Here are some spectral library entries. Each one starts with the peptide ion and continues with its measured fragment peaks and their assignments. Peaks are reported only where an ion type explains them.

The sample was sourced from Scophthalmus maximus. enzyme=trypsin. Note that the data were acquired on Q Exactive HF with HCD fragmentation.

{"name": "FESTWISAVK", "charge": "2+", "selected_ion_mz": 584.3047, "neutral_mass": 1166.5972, "mzs": [120.081, 129.102, 130.086, 143.118, 147.113, 159.077, 159.092, 171.113, 249.124, 277.119, 404.252, 517.336, 703.417, 804.458, 891.494, 1020.532], "intensities": [1000, 199, 111, 46, 188, 54, 108, 52, 628, 276, 148, 97, 166, 141, 678, 124], "assignment": ["immonium F", "y1-H2O+", "y1-NH3+", "AV-CO internal", "y1+", "SA internal", "immonium W", "AV internal", "a2+", "b2+", "y4+", "y5+", "y6+", "y7+", "y8+", "y9+"]}
Confidence: 0.99

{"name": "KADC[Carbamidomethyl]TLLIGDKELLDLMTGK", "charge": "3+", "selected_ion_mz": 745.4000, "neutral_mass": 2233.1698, "mzs": [129.102, 147.112, 204.134, 229.119, 305.182, 436.221, 549.308, 664.334, 672.845, 689.328, 739.396, 739.724, 777.420, 802.411, 843.443, 890.501, 915.493, 1018.036, 1018.531, 1019.543, 1053.551, 1087.550, 1319.672], "intensities": [1000, 151, 229, 140, 295, 126, 170, 240, 174, 213, 129, 484, 241, 353, 180, 227, 293, 140, 207, 323, 231, 130, 186], "assignment": ["y1-H2O+", "y1+", "y2+", "LD internal", "y3+", "y4+", "y5+", "y6+", "b12++", "b6+", "prec-H2O+++", "prec-NH3+++", "y7+", "b7+", "b15++", "y8+", "b8+", "y18++", "y18++ M+1", "y9+", "y19++", "b10+", "y12+"]}
Confidence: 0.99

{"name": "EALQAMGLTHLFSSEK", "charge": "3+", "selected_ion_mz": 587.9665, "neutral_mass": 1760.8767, "mzs": [110.071, 120.081, 129.102, 130.086, 147.113, 173.092, 183.076, 201.087, 242.150, 296.161, 313.188, 424.219, 450.221, 474.743, 495.254, 559.795, 597.287, 625.316, 660.834, 710.369, 715.859, 716.353, 724.862, 847.432, 948.478, 1118.585, 1249.620, 1320.669], "intensities": [147, 211, 218, 142, 376, 393, 247, 539, 433, 233, 290, 291, 200, 216, 173, 603, 269, 601, 917, 290, 256, 1000, 222, 361, 416, 413, 162, 144], "assignment": ["immonium H", "immonium F", "y1-H2O+", "y1-NH3+", "y1+", "a2+", "b2-H2O+", "b2+", "LQ internal", "b3-H2O+", "ALQ internal", "y7++", "y4+", "y8++", "b5-H2O+", "y10++", "y5+", "y11++", "y12++", "y6+", "y13-H2O++", "y13-NH3++", "y13++", "y7+", "y8+", "y10+", "y11+", "y12+"]}
Confidence: 0.99